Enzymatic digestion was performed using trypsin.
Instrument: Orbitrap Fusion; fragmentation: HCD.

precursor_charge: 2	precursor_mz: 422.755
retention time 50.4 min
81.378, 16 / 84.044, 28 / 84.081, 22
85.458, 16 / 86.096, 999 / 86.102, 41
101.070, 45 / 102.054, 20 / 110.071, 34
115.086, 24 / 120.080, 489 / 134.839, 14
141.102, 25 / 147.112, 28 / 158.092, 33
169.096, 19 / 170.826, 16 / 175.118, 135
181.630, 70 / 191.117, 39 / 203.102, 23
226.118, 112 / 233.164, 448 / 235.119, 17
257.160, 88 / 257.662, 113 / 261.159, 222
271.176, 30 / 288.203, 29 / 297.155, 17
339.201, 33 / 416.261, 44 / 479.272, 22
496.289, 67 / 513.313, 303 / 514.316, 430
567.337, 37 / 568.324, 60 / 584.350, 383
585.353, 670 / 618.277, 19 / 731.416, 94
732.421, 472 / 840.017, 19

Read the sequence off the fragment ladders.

The precursor ion (m/z 422.755, charge 2+) has a neutral mass of 843.495 Da.

y fragments, read from the C-terminus, starting with one water and one proton (19.018):
y1 175.118: +156.100 = R
y2 288.203: +113.085 = L/I
y3 416.261: +128.058 = Q
y4 513.313: +97.052 = P
y5 584.350: +71.037 = A
y6 731.416: +147.066 = F
Subtract the last y ion from the whole peptide (MH+): 113.09 = L/I

We match the spectrum to IFAPQIR, calculated mass 843.497 Da. The ladders do not distinguish L from I.

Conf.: near certain
Annotated peaks: 84.04: imm. Q-NH3, 86.10: imm. L/I, 101.07: imm. Q, 120.08: imm. F, 141.10: internal AP-CO, 158.09: y1-NH3, 169.10: internal AP, 175.12: y1, 226.12: internal PQ, 233.16: a2, 257.16: y4++, 261.16: b2, 271.18: y2-NH3, 288.20: y2, 297.16: internal APQ, 339.20: internal PQI, 416.26: y3, 496.29: y4-NH3, 513.31: y4, 584.35: y5, 731.42: y6